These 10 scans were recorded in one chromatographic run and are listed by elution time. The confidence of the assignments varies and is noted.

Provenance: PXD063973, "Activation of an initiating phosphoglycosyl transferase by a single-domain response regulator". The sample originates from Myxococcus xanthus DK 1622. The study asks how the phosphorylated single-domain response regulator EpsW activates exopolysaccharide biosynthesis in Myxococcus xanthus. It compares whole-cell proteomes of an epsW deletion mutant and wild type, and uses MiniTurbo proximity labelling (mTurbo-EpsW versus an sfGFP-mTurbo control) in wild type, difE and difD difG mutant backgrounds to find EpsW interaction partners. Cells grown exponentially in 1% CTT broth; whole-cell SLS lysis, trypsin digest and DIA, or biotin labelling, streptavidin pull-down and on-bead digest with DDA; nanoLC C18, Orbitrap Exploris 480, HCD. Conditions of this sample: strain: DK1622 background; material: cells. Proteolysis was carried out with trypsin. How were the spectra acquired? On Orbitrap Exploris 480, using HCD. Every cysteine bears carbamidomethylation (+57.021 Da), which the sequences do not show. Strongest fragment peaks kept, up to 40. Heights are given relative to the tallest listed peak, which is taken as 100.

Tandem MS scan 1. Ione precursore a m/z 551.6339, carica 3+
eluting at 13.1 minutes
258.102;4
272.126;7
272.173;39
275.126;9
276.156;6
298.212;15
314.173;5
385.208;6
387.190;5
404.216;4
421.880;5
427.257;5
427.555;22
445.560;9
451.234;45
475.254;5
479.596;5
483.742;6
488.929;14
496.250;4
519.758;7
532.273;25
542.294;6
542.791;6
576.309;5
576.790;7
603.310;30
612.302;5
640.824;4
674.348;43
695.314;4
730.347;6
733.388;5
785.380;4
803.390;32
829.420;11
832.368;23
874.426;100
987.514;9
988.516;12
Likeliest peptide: not identified

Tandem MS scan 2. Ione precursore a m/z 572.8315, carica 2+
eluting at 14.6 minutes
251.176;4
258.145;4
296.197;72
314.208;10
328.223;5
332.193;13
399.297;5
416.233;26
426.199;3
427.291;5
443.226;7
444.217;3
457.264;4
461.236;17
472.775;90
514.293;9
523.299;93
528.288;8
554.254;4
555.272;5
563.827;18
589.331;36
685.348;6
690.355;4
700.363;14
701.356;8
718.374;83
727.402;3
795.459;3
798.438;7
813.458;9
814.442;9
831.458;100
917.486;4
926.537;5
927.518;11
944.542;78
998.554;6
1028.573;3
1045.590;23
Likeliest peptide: VTLLEKENAK, near certain
Theoretical neutral mass: 1143.6499 Da
Explained intensity: 90%
From protein: PspA/IM30 family protein (MXAN_5703, Q1D0I2)
Position in protein: 52-61
Specificity: one end was not made by the enzyme
Peak identities:
258.15  int(EK)
296.20  b3-H2O
314.21  b3
328.22  int(TLL)
332.19  y3
399.30  a4
416.23  y7 2+
427.29  b4
443.23  y4-H2O
457.26  int(TLLE)
461.24  y4
472.78  y8 2+
514.29  y9-H2O 2+
523.30  y9 2+
563.83  parent-H2O 2+
589.33  y5
700.36  y6-H2O
718.37  y6
795.46  b7-H2O
831.46  y7
926.54  y8-H2O
927.52  b8
944.54  y8
998.55  b9
1045.59  y9

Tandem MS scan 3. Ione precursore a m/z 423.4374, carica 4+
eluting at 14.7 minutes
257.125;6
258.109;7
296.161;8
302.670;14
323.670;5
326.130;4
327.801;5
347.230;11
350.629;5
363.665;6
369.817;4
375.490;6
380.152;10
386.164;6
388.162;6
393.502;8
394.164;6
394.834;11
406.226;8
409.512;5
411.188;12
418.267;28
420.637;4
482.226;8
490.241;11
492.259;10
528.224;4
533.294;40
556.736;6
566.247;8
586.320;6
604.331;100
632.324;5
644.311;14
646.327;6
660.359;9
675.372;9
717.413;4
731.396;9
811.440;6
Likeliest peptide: GSIYHSHSFDATMTH, toss-up
Peak identities:
257.13  y2
388.16  y3
566.25  b10 2+

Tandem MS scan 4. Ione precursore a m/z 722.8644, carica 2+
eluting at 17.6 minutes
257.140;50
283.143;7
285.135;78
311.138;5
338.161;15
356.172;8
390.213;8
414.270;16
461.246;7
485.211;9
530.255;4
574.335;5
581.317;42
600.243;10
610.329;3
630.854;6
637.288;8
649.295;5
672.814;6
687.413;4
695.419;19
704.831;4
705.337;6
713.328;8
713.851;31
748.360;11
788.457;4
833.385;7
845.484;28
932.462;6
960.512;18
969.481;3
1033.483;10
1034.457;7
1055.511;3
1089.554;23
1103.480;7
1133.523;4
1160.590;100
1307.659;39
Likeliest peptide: HFAEDGTLLASQR, near certain
Theoretical neutral mass: 1443.7106 Da
Explained intensity: 70%
From protein: histidine kinase (MXAN_0612, Q1DEP3)
Position in protein: 214-226
Specificity: one end was not made by the enzyme
Peak identities:
257.14  a2
285.14  b2
338.16  b3-H2O
356.17  b3
390.21  y3
461.25  y4
485.21  b4
574.34  y5
600.24  b5
687.41  y6
713.85  parent-H2O 2+
788.46  y7
845.48  y8
960.51  y9
1055.51  b10
1089.55  y10
1160.59  y11
1307.66  y12

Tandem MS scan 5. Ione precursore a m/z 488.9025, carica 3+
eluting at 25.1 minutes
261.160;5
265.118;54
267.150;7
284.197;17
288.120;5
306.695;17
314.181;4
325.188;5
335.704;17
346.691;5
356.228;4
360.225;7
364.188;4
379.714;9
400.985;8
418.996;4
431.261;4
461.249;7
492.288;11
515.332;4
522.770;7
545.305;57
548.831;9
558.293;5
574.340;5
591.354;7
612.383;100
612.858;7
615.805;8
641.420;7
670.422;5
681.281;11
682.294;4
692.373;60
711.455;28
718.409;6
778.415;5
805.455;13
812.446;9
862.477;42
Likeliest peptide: SFDATMTHIAGWK, very likely
Theoretical neutral mass: 1463.6867 Da
Explained intensity: 7%
From protein: 2-oxoisovalerate dehydrogenase complex, E1 component, beta subunit (MXAN_4565, Q1D3P0)
Position in protein: 124-136
Specificity: one end was not made by the enzyme
Peak identities:
461.25  y4
522.77  y9 2+
558.29  y10 2+
574.34  y5
615.81  y11 2+
812.45  y7

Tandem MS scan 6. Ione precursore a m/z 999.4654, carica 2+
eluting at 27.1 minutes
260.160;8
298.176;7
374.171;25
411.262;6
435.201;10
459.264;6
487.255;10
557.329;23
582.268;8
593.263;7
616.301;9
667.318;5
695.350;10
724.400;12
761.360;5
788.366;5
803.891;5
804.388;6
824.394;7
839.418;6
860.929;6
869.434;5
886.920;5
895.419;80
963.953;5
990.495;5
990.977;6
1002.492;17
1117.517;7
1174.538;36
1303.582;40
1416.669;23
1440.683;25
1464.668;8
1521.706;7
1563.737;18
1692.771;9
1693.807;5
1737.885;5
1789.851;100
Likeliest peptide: AHPEFIEGDYDTSFLTR, near certain
Theoretical neutral mass: 1996.9167 Da
Explained intensity: 56%
From protein: Propionyl-CoA carboxylase, alpha subunit (pccA, Q1DDA2)
Position in protein: 428-444
Specificity: one end was not made by the enzyme
Peak identities:
374.17  int(PEF)
435.20  b4
487.26  int(PEFI)
582.27  b5
616.30  int(PEFIE)
695.35  b6
724.40  y6
824.39  b7
839.42  y7
895.42  y15 2+
963.95  y16 2+
1002.49  y8
1117.52  y9
1174.54  y10
1303.58  y11
1416.67  y12
1563.74  y13
1692.77  y14

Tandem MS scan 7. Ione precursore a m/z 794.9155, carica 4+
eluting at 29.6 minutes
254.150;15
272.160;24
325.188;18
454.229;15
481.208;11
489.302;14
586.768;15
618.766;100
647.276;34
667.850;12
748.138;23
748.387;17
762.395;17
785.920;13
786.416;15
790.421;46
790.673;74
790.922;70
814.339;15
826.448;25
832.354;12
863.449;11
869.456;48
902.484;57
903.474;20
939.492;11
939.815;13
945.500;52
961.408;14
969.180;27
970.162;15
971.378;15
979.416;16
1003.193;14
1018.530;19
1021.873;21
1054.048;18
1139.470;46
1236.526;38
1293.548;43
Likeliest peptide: LGTAEVESALVAHETVAEAAVVGRPDDLKGTA, very likely
Theoretical neutral mass: 3175.6361 Da
Explained intensity: 50%
From protein: Acetyl-coenzyme A synthetase (acsA, Q1D984)
Position in protein: 540-571
Specificity: one end was not made by the enzyme
Peak identities:
254.15  b3-H2O
272.16  b3
325.19  b4-H2O
454.23  b5-H2O
489.30  y5
790.42  parent-H2O 4+
790.67  parent-NH3 4+
790.92  parent-NH3 4+ 13C
826.45  y25 3+
869.46  y26 3+
902.48  y27 3+
945.50  y28 3+
969.18  y29 3+
1018.53  y20 2+
1021.87  y31 3+
1054.05  y21 2+

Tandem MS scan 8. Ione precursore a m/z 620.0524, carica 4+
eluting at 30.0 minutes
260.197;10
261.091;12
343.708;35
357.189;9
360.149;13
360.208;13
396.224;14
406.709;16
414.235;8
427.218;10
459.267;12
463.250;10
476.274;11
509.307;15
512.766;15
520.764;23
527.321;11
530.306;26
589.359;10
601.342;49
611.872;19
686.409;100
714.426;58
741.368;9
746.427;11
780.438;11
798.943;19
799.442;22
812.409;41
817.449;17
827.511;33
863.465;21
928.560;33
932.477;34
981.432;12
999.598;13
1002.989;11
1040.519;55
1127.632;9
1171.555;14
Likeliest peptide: MLDIPVFHVNGDDPEACVHIAK, toss-up
Peak identities:
512.77  y9 2+
1002.99  y18 2+

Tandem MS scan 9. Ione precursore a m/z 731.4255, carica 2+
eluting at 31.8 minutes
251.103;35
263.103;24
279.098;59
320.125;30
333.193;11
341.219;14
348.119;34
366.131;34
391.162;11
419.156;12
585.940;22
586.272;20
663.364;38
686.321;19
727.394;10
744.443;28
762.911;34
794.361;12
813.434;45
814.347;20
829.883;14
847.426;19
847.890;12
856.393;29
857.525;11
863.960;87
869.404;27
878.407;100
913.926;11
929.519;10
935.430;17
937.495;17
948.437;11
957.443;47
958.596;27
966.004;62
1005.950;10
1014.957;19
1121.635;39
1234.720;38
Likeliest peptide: VQIYTLGNALLTR, likely
Peak identities:
341.22  b3
744.44  y7
857.53  y8
1121.64  y10
1234.72  y11

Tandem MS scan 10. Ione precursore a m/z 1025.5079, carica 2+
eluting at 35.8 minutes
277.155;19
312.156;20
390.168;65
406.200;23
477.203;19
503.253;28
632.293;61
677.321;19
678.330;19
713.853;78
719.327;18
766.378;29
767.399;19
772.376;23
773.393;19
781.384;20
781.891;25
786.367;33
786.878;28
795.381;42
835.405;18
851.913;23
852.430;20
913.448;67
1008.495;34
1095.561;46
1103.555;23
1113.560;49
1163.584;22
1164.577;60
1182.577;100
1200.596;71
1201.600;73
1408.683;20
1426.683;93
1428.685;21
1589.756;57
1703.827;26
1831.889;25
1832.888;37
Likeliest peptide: ETVLDHAFLSSPEYLELS, very likely
Theoretical neutral mass: 2048.9943 Da
Explained intensity: 74%
From protein: DNA gyrase subunit B (gyrB, Q1DFM8)
Position in protein: 685-702
Specificity: one end was not made by the enzyme
Peak identities:
277.16  int(YL)
312.16  b3-H2O
390.17  int(PEY)
406.20  int(EYL)
477.20  int(SPEY)
503.25  int(PEYL)
632.29  int(PEYLE)
677.32  b6-H2O
713.85  b13 2+
766.38  b7
786.37  b14-H2O 2+
795.38  b14 2+
851.91  b15 2+
913.45  b8
1095.56  b10-H2O
1113.56  b10
1182.58  b11-H2O
1200.60  b11
1201.60  b11 13C
1408.68  b13-H2O
1426.68  b13
1589.76  b14
1831.89  b16
1832.89  b16 13C